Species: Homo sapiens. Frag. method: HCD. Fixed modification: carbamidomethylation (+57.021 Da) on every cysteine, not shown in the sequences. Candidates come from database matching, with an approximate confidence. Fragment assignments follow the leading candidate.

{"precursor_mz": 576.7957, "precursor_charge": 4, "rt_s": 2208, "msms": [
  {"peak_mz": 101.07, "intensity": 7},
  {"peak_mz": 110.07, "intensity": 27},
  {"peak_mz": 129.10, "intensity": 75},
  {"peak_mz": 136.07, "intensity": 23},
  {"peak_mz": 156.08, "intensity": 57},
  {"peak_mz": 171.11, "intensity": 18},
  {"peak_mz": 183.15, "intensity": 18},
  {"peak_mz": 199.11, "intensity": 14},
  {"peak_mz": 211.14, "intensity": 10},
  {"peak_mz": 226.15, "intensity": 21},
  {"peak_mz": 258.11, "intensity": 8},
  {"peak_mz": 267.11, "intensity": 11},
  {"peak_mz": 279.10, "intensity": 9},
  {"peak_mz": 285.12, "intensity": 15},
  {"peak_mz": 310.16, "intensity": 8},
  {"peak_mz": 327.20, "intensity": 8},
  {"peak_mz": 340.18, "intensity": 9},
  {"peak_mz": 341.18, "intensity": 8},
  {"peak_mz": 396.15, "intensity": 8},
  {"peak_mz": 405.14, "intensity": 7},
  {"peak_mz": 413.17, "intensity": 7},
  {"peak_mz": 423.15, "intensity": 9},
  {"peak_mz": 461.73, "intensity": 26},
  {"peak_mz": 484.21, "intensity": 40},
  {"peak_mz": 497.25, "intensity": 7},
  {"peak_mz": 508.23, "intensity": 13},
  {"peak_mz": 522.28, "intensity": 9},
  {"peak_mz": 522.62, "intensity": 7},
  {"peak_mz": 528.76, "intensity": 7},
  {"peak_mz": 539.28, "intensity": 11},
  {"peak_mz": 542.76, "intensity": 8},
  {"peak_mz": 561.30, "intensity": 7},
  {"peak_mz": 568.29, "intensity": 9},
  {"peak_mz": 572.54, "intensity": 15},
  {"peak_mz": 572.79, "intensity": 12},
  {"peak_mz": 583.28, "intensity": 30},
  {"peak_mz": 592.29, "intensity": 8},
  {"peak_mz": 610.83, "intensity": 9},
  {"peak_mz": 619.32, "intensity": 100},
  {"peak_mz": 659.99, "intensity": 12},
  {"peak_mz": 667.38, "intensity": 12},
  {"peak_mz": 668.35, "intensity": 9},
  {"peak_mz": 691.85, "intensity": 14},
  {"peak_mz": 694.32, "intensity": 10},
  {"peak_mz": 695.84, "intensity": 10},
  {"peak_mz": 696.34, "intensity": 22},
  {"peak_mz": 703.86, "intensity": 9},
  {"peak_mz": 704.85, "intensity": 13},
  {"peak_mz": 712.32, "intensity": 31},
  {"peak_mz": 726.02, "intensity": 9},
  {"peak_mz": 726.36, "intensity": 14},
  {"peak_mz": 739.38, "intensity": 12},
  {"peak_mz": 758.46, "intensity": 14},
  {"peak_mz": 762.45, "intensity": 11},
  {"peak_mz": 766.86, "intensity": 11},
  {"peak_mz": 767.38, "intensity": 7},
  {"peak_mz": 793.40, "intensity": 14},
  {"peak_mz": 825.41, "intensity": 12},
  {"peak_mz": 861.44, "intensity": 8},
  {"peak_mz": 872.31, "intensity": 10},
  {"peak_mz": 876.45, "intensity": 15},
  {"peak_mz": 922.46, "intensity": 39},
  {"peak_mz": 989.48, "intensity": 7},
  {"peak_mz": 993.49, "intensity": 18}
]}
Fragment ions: y1 at 156.08; y2 at 285.12; y3 at 413.17; y4 at 484.21; y5 at 583.28; y6 at 712.32; y7 at 825.41; y8 at 922.46; y8^2 at 461.73; y9 at 993.49; y9^2 at 497.25; y10^2 at 561.30; y11^2 at 610.83; y13^2 at 703.86; y14^2 at 739.38; y18^2 at 989.48; y18^3 at 659.99; y20^3 at 726.02; b2 at 226.15; b3 at 327.20; b5 at 539.28; b10^2 at 542.76; b11^2 at 592.29; b13^2 at 691.85; b16^2 at 861.44; y2-H2O at 267.11; y3-NH3 at 396.15; parent-NH3^4 at 572.54; int. VA at 171.11; int. PL-CO at 183.15; int. PT at 199.11; int. PL at 211.14; int. QE at 258.11; int. PLE at 340.18; int. PDK at 341.18; imm Q at 101.07; imm H at 110.07; parent-NH3^4 isotope at 572.79; y20^3 isotope at 726.36
Proposed sequence: KPTPDKCAADVKAPLEVAQEH
Confidence: confident, 99%
Chemical formula: C99H162N28O33S; Organism: Homo sapiens; Neutral mass: 2303.154 Da